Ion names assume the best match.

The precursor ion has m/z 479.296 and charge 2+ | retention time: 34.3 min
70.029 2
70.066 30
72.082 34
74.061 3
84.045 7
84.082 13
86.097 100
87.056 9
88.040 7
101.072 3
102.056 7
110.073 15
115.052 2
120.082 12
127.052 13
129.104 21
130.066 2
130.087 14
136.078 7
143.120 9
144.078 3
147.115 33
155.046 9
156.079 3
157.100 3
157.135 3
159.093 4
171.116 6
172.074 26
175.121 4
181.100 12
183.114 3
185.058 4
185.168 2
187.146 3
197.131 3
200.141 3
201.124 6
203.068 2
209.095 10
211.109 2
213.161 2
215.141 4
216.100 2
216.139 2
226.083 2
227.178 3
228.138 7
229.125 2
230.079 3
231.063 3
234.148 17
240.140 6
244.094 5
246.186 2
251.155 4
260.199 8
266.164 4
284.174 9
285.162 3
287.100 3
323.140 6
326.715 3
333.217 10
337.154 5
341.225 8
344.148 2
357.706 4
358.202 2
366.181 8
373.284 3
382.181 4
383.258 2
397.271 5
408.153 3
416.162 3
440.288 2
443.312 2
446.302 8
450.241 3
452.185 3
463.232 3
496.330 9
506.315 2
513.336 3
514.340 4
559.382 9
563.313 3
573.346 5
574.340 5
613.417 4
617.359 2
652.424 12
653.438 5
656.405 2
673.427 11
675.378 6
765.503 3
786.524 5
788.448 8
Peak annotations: 86.097 imm(L/I); 72.082 imm(V); 147.115 y1; 172.074 b2; 129.104 y1-H2O; 234.148 y2; 130.087 y1-NH3; 84.082 imm(K-NH3); 673.427 y6; 333.217 y3; 155.046 b2-NH3; 559.382 y5; 87.056 imm(N); 446.302 y4; 341.225 int(LNI); 786.524 y7; 215.141 y4-NH3²⁺; 382.181 b4-NH3; 144.078 a2; 285.162 b3; 440.288 int(NILV); 656.405 y6-NH3; 216.139 y2-H2O
Assignment: GNLNILVSK
Probability correct: 99%
PTMs: none; Matched intensity: 47%; From protein: Cysteine-rich motor neuron 1 protein (CRIM1, Q9NZV1); Organism: Homo sapiens; Precursor neutral mass: 956.577 Da; Termini: one end was not made by the enzyme; Order not fixed by the main ion series: G1-N2

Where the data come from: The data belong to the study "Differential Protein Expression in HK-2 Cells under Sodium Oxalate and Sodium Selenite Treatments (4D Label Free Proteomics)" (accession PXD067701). The analysed material came from Homo sapiens. Cleaved with trypsin. Precursors were fragmented using HCD; instrument: Q Exactive.